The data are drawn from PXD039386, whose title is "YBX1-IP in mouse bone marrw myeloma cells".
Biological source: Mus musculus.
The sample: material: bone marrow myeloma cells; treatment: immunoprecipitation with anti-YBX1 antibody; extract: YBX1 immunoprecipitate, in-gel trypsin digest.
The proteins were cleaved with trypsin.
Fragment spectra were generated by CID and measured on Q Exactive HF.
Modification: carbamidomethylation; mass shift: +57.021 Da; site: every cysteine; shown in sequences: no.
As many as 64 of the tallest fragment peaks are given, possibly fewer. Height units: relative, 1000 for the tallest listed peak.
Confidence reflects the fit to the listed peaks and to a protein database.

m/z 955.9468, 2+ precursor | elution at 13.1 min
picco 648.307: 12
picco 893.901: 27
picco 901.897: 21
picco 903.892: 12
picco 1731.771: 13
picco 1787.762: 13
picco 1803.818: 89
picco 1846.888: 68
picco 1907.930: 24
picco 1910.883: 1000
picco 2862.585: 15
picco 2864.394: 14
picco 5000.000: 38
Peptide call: KKM[Oxidation]EDGVGCLETAEEAK (low)
Peak labels: b5 at 648.307; prec at 1910.883